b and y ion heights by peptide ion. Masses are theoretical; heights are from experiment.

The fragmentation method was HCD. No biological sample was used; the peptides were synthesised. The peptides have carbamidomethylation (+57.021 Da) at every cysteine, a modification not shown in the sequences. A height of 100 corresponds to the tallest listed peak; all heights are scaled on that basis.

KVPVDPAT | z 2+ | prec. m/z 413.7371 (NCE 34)
(120.066 58) = y1
(228.171 19) = b2
(288.155 13) = y3
(318.689 12) = b6++
(403.182 8) = y4
(424.292 6) = b4
(539.319 100) = b5
(599.304 8) = y6
(636.372 6) = b6
(707.409 15) = b7

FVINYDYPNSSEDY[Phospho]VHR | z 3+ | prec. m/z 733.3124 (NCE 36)
(175.119 62) = y1
(247.144 100) = b2
(312.178 27) = y2
(360.228 6) = b3
(411.246 20) = y3
(593.730 6) = y9++
(642.256 75) = y10++
(654.276 50) = y4
(723.788 7) = y11++
(769.303 48) = y5
(898.345 8) = y6
(985.378 50) = y7
(1072.410 60) = y8
(1186.453 41) = y9
(1283.505 97) = y10

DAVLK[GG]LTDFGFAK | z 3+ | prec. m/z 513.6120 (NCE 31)
(147.113 23) = y1
(187.071 100) = b2
(218.150 22) = y2
(285.158 6) = y5++
(286.140 59) = b3
(365.218 8) = y3
(399.224 9) = b4
(422.240 34) = y4
(569.308 58) = y5
(570.806 64) = y9++
(627.348 92) = y10++
(641.362 14) = b5
(676.882 18) = y11++
(684.335 72) = y6
(785.383 95) = y7
(898.467 90) = y8
(1140.605 17) = y9

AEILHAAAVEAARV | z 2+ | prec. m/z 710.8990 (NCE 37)
(201.087 65) = b2
(274.187 2) = y2
(314.171 45) = b3
(345.224 2) = y3
(416.262 17) = y4
(427.255 4) = b4
(497.775 31) = y10++
(545.304 11) = y5
(554.317 4) = y11++
(564.314 15) = b5
(610.859 2) = y12++
(635.351 11) = b6
(644.373 12) = y6
(706.388 4) = b7
(715.410 23) = y7
(777.425 4) = b8
(786.447 64) = y8
(857.484 100) = y9
(876.494 2) = b9
(994.543 59) = y10
(1005.536 2) = b10
(1107.627 15) = y11
(1220.711 2) = y12

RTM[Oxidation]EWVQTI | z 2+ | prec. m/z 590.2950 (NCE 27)
(132.102 18) = y1
(233.150 66) = y2
(258.156 2) = b2
(360.660 24) = b5++
(361.208 9) = y3
(405.191 2) = b3
(410.195 14) = b6++
(474.224 8) = b7++
(524.748 25) = b8++
(534.234 14) = b4
(720.313 48) = b5
(819.382 100) = b6
(947.440 95) = b7
(1048.488 14) = b8

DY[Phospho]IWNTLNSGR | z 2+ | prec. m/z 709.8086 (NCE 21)
(175.119 3) = y1
(232.140 9) = y2
(319.172 20) = y3
(359.064 75) = b2
(433.215 38) = y4
(472.148 100) = b3
(530.780 7) = y9++
(546.299 33) = y5
(647.347 51) = y6
(652.295 3) = y10++
(658.227 45) = b4
(761.390 83) = y7
(772.270 21) = b5
(873.318 17) = b6
(947.469 85) = y8
(986.402 10) = b7
(1060.553 30) = y9
(1100.445 6) = b8
(1187.477 4) = b9

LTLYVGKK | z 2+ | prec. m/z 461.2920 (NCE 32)
(147.113 9) = y1
(215.139 43) = b2
(275.208 10) = y2
(328.223 2) = b3
(332.229 33) = y3
(354.226 5) = y6++
(404.750 8) = y7++
(431.298 36) = y4
(594.361 69) = y5
(707.445 100) = y6
(808.493 66) = y7

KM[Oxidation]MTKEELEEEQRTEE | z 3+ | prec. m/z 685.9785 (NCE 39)
(148.060 78) = y1
(277.103 9) = y2
(383.185 9) = b6++
(407.178 22) = b3
(508.226 22) = b4
(534.252 30) = y4
(636.321 13) = b5
(662.310 100) = y5
(791.353 74) = y6
(920.396 100) = y7
(1049.438 65) = y8
(1162.522 26) = y9
(1291.565 13) = y10